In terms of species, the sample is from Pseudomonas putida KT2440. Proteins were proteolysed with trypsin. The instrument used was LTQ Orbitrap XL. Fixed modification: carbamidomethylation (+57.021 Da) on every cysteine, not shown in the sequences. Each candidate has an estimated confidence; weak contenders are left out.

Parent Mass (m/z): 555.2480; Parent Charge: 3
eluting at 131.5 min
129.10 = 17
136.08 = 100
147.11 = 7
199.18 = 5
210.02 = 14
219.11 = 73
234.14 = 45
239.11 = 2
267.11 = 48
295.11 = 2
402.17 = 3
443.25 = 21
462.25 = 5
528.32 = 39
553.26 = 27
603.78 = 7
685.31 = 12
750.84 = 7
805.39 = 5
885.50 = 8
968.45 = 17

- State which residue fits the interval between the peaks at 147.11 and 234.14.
  The separation is 87.03, consistent with serine (S) at residue mass 87.03.

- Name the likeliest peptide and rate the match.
  YMYTHYDLDLDSK - very high, 99%

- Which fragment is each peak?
  immonium Y 136.08; a2 267.11; y2 234.14; y9^2 553.26; y8 968.45; y1-H2O 129.10; y11^2 685.31; y12^2 750.84; y1 147.11; y10^2 603.78; y7 805.39; y4 462.25; int(YTH) 402.17; b2 295.11; int(TH) 239.11

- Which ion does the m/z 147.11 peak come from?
  The ion y1 accounts for m/z 147.11: the last residue (K), charge 1+.